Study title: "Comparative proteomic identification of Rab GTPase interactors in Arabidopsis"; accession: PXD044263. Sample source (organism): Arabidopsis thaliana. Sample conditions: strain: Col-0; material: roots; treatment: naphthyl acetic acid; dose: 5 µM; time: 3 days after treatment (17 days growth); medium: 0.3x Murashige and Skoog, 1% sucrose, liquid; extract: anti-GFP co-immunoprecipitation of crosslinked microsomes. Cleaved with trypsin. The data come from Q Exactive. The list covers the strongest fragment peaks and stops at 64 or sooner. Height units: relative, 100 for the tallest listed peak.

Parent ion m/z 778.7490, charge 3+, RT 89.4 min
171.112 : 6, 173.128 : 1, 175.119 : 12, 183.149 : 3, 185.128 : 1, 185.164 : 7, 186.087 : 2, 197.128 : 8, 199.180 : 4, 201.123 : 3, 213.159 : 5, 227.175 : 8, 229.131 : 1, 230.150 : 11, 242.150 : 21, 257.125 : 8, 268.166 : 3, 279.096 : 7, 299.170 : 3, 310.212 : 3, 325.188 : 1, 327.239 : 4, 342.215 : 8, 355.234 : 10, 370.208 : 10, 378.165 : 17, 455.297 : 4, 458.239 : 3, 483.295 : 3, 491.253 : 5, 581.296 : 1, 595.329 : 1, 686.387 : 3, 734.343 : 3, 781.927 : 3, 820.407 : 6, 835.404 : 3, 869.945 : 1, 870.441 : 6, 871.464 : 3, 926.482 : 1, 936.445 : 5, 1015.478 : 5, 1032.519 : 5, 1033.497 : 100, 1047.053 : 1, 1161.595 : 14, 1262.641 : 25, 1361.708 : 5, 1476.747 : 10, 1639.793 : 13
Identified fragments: 171.112 = internal LG; 173.128 = internal VT-CO; 175.119 = y1; 185.128 = internal AL; 185.164 = internal LV-CO; 199.180 = internal LL-CO; 201.123 = internal VT; 213.159 = internal LV; 227.175 = internal LL; 230.150 = internal TK; 242.150 = b3; 279.096 = internal YD; 299.170 = b4; 342.215 = a5; 355.234 = internal LGAL; 370.208 = b5; 378.165 = internal VYD; 455.297 = a6; 458.239 = y4; 483.295 = b6; 491.253 = internal LVYD; 581.296 = y10^2+; 734.343 = y6; 820.407 = y14^2+; 835.404 = y7; 869.945 = y15^2+; 926.482 = y16^2+; 936.445 = y8; 1015.478 = y9-H2O; 1033.497 = y9; 1047.053 = y19^2+; 1161.595 = y10; 1262.641 = y11; 1361.708 = y12; 1476.747 = y13; 1639.793 = y14
Rank 1: GALGALLVYDVTKPTTFEN[-17.0265]VSR, favoured, 70%; or none of these, outside chance, 30%
Observed mass: 2333.225 Da